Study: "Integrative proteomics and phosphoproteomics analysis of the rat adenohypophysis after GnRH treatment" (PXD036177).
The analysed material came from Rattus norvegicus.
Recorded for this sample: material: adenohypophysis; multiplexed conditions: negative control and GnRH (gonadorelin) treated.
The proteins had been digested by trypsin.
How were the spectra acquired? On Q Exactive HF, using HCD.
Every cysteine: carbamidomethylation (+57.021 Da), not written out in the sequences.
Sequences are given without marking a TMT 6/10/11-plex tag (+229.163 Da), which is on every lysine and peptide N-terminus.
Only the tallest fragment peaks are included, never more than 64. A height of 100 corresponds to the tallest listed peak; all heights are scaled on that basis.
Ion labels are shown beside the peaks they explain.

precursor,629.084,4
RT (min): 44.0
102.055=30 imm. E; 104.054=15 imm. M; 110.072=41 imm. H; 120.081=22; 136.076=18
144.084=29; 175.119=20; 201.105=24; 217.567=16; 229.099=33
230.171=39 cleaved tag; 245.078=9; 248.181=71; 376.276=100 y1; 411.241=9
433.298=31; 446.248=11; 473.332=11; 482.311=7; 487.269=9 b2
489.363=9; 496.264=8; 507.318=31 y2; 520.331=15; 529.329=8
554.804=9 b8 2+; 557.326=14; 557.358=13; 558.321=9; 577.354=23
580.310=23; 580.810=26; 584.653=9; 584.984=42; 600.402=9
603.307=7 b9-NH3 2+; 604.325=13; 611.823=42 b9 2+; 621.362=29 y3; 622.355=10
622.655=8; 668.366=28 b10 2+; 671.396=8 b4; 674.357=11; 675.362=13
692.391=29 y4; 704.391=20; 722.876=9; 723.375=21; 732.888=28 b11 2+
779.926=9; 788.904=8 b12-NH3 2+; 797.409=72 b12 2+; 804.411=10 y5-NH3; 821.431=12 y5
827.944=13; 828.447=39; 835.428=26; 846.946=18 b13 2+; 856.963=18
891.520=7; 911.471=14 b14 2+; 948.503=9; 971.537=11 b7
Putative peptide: EQLASVNHNIEEVEANMK - 0.99
Modifications: only the fixed ones
Formula: C101[13C]8H179N27[15N]2O36S
Explained intensity: 44%
Bonds covered: 13 of 17
Taxon: Rattus norvegicus
Observed mass: 2512.307 Da